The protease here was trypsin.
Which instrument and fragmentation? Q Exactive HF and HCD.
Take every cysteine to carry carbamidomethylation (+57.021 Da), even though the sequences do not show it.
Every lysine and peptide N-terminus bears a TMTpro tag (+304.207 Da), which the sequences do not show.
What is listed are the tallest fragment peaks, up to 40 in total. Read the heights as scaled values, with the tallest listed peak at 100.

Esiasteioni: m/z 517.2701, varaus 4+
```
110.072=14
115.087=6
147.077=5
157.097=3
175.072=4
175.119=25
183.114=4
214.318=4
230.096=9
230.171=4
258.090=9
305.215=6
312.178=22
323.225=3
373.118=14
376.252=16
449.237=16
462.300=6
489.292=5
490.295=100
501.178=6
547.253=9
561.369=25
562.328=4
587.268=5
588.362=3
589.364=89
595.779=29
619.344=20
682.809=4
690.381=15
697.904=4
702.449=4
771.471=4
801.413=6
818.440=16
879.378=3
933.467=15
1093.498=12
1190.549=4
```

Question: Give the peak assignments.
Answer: 175.119 is y1; 312.178 is y2; 449.237 is y3; 562.328 is y4; 619.344 is y5; 690.381 is y6; 818.440 is y7; 933.467 is y8; 1093.498 is y9; 547.253 is y9^2+; 1190.549 is y10; 595.779 is y10^2+; 682.809 is y12^2+; 376.252 is b1; 490.295 is b2; 589.364 is b3; 702.449 is b4; 801.413 is y7-NH3; 587.268 is y10-NH3^2+; 771.471 is b5-H2O; 462.300 is a2; 561.369 is a3; 147.077 is internal SS-CO; 175.072 is internal SS; 230.096 is internal PC-CO; 258.090 is internal PC; 373.118 is internal PCD; 501.178 is internal PCDQ; 110.072 is immonium H; 305.215 is cleaved tag

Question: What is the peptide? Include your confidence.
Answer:
1. ANVLSSPCDQAGLHHR	99%

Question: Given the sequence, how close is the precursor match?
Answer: The calculated m/z comes out at 517.2685, for an error of +3.1 ppm.

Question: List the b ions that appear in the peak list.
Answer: b1, b2, b3 and b4.

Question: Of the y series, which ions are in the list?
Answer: y1, y2, y3, y4, y5, y6, y7, y8, y9, y10 and y12.

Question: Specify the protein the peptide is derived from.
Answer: Protein FAM53B (FAM53B, Q14153), residues 174 to 189.